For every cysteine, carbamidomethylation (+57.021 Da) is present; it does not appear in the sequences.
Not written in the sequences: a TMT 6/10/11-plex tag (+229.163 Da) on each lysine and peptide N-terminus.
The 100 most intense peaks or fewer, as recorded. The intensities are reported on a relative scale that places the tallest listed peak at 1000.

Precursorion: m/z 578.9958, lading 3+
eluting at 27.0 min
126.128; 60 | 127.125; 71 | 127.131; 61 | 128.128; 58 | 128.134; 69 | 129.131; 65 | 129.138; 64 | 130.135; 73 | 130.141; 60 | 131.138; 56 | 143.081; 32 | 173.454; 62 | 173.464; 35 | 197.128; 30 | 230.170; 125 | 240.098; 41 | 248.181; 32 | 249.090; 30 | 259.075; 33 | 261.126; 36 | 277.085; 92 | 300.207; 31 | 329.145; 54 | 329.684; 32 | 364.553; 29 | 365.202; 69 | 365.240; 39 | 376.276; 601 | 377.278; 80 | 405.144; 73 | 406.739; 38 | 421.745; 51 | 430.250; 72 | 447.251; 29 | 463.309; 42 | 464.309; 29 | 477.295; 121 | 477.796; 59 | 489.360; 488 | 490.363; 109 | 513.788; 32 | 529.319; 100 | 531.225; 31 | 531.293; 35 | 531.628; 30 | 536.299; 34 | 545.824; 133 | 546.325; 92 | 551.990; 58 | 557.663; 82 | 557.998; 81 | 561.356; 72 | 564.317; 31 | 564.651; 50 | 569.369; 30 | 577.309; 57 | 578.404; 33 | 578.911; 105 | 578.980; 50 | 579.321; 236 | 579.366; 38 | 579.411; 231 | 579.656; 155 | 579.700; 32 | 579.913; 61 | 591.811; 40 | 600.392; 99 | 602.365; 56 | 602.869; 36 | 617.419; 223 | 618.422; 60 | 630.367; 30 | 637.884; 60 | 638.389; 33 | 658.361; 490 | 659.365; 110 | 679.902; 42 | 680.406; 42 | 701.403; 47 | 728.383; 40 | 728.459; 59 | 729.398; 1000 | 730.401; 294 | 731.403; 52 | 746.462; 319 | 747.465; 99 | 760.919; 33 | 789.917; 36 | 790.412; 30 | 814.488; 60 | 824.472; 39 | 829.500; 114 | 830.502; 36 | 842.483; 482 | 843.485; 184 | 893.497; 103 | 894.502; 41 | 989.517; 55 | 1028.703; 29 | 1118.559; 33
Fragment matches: 376.276 y1, 489.360 y2, 617.419 y3, 746.462 y4, 893.497 y5, 447.251 y5++, 430.250 b2, 529.319 b3, 658.361 b4, 729.398 b5, 842.483 b6, 989.517 b7, 1118.559 b8, 600.392 y3-NH3, 829.500 y5-CH4SO, 824.472 b6-H2O, 630.367 a4, 701.403 a5, 814.488 a6, 557.663 precursor-CH4SO+++, 249.090 int M[Oxidation]E-CO, 259.075 int M[Oxidation]E-H2O, 261.126 int IM[Oxidation], 277.085 int M[Oxidation]E, 405.144 int M[Oxidation]EQ, 230.170 tag ion, 126.128 reporter ion, 127.125 reporter ion, 127.131 reporter ion, 128.128 reporter ion, 128.134 reporter ion, 129.131 reporter ion, 129.138 reporter ion, 130.135 reporter ion, 130.141 reporter ion, 131.138 reporter ion, 377.278 y1 isotope, 490.363 y2 isotope, 557.998 precursor-CH4SO+++ isotope, 618.422 y3 isotope, 659.365 b4 isotope, 730.401 b5 isotope, 731.403 b5 2nd isotope, 747.465 y4 isotope, 830.502 y5-CH4SO isotope, 843.485 b6 isotope, 894.502 y5 isotope
Hits:
* AEVEAIM[Oxidation]EQLK: almost certain, 99%
Modifications: oxidation on M7; Molecular formula: C70[13C]8H133N15[15N]2O24S; Theoretical neutral mass: 1733.9639 Da; Matched intensity: 69%; Bonds covered: 9 of 10; Stretches of unproven order: A1-E2

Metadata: The sample material stems from Homo sapiens. Conditions of this sample: material: sperm from semen; clinical group: normal. For digestion, trypsin was used. Fragmentation by HCD; spectra measured on Orbitrap Fusion.